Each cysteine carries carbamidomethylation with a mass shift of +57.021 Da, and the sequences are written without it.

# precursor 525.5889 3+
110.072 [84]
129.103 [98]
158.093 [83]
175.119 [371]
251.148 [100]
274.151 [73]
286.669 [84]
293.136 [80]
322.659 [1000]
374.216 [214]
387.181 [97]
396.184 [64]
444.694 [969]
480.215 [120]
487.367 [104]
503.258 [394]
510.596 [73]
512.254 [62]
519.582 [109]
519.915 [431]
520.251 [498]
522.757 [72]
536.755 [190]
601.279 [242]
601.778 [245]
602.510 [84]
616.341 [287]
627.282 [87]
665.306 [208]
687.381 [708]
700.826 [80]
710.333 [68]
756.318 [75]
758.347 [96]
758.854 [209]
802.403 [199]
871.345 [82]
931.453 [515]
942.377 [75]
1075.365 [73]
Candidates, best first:
- RSREDEDALEQAR | 0.99
Modified residues: none
Calculated mass: 1573.7445 Da
Precursor mass error: +0.3 ppm
Share of listed intensity explained: 82%
Bonds covered: 8 of 12
Neutral mass: 1573.745 Da
Ions assigned: 175.119 is y_1, 374.216 is y_3, 503.258 is y_4, 616.341 is y_5, 687.381 is y_6, 802.403 is y_7, 931.453 is y_8, 322.659 is b_5(2+), 387.181 is b_6(2+), 444.694 is b_7(2+), 480.215 is b_8(2+), 536.755 is b_9(2+), 601.279 is b_10(2+), 665.306 is b_11(2+), 700.826 is b_12(2+), 158.093 is y_1-NH3, 512.254 is b_4-NH3, 627.282 is b_5-NH3, 519.582 is parent-H2O(3+), 519.915 is parent-NH3(3+), 520.251 is parent-NH3(3+) M+1, 601.778 is b_10(2+) M+1

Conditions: The sample originates from Homo sapiens. The data were collected using HCD fragmentation.